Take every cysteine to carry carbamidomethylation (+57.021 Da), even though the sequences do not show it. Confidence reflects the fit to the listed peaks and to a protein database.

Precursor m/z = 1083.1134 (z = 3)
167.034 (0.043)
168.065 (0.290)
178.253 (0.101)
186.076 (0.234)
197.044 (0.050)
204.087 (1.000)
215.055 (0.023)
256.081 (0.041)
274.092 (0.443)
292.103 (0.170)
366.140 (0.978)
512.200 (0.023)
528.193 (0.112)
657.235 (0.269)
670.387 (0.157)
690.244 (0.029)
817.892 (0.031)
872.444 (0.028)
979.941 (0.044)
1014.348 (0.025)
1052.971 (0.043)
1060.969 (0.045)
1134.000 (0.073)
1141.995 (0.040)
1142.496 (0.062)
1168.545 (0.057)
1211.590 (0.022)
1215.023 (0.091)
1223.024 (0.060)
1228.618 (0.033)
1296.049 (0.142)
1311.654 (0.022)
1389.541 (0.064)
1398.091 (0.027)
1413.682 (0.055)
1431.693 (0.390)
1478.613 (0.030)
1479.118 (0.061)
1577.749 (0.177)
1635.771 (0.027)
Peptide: EN(HexNAc3Hex6Fuc1NeuAc1)ISDPTSPLR (0.90)
Modified residues: an N-glycan of composition HexNAc3Hex6Fuc1NeuAc1 on N2
Molecular formula: C128H211N19O77
Backbone bonds with an ion: 2 of 10
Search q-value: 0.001
Source protein: Immunoglobulin J chain (JCHAIN, P01591)
Neutral mass: 3246.318 Da
Order not fixed by the main ion series: E1-I3, S4-D5, P6-R11
Matched peaks:
167.034 (0.043) = ?
168.065 (0.290) = oxonium HexNAc-2H2O
178.253 (0.101) = ?
186.076 (0.234) = oxonium HexNAc-H2O
197.044 (0.050) = ?
204.087 (1.000) = oxonium HexNAc
215.055 (0.023) = ?
256.081 (0.041) = ?
274.092 (0.443) = oxonium NeuAc-H2O
292.103 (0.170) = oxonium NeuAc
366.140 (0.978) = oxonium HexHexNAc
512.200 (0.023) = oxonium HexHexNAcFuc
528.193 (0.112) = oxonium Hex2HexNAc
657.235 (0.269) = oxonium HexHexNAcNeuAc
670.387 (0.157) = y6
690.244 (0.029) = ?
817.892 (0.031) = Y2 2+
872.444 (0.028) = y8
979.941 (0.044) = Y4 2+
1014.348 (0.025) = ?
1052.971 (0.043) = ?
1060.969 (0.045) = Y5 2+
1134.000 (0.073) = ?
1141.995 (0.040) = ?
1142.496 (0.062) = ?
1168.545 (0.057) = ?
1211.590 (0.022) = ?
1215.023 (0.091) = ?
1223.024 (0.060) = ?
1228.618 (0.033) = Y0
1296.049 (0.142) = ?
1311.654 (0.022) = ?
1389.541 (0.064) = ?
1398.091 (0.027) = ?
1413.682 (0.055) = ?
1431.693 (0.390) = Y1
1478.613 (0.030) = ?
1479.118 (0.061) = ?
1577.749 (0.177) = Y1+Fuc
1635.771 (0.027) = ?

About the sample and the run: Organism of origin: Homo sapiens. Enzymatic digestion was performed using trypsin. Fragmentation: HCD; instrument: Orbitrap Fusion Lumos.